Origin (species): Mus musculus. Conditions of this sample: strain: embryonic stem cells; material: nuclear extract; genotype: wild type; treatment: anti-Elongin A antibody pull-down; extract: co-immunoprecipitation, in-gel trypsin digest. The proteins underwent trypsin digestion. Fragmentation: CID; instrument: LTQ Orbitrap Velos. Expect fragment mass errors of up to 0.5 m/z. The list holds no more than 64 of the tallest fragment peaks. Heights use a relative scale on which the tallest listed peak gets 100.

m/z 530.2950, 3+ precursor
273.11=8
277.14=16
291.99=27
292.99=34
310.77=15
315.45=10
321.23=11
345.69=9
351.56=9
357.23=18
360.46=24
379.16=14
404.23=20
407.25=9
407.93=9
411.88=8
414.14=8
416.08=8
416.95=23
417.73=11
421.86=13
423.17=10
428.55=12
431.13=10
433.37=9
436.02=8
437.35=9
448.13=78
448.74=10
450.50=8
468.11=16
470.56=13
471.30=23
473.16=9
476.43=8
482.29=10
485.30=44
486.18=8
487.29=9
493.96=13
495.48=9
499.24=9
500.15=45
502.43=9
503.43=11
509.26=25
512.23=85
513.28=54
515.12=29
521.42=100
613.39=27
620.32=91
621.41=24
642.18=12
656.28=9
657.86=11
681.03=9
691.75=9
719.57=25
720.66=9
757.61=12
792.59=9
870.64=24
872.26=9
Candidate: LDKLWTLVSEQTR (confidence 99%)
Modified residues: none
Formula: C71H117N19O22
Mass error: +0.7 ppm
Intensity explained: 22%
Precursor neutral mass: 1587.863 Da
Order taken from the database: L1-D2, L4-T6, S9-E10, Q11-R13
Peak assignments:
273.11=8 unassigned
277.14=16 unassigned
291.99=27 unassigned
292.99=34 unassigned
310.77=15 unassigned
315.45=10 unassigned
321.23=11 unassigned
345.69=9 unassigned
351.56=9 unassigned
357.23=18 b3
360.46=24 y6(2+)
379.16=14 b6(2+)
404.23=20 y3
407.25=9 unassigned
407.93=9 unassigned
411.88=8 unassigned
414.14=8 unassigned
416.08=8 unassigned
416.95=23 y7(2+)
417.73=11 unassigned
421.86=13 unassigned
423.17=10 unassigned
428.55=12 unassigned
431.13=10 unassigned
433.37=9 unassigned
436.02=8 b7(2+)
437.35=9 unassigned
448.13=78 unassigned
448.74=10 unassigned
450.50=8 unassigned
468.11=16 unassigned
470.56=13 unassigned
471.30=23 unassigned
473.16=9 unassigned
476.43=8 b8-18(2+)
482.29=10 unassigned
485.30=44 b8(2+)
486.18=8 unassigned
487.29=9 unassigned
493.96=13 unassigned
495.48=9 unassigned
499.24=9 unassigned
500.15=45 unassigned
502.43=9 unassigned
503.43=11 unassigned
509.26=25 unassigned
512.23=85 unassigned
513.28=54 unassigned
515.12=29 unassigned
521.42=100 unassigned
613.39=27 unassigned
620.32=91 y5
621.41=24 y5 M+1
642.18=12 unassigned
656.28=9 unassigned
657.86=11 unassigned
681.03=9 y11(2+)
691.75=9 unassigned
719.57=25 unassigned
720.66=9 unassigned
757.61=12 unassigned
792.59=9 unassigned
870.64=24 unassigned
872.26=9 unassigned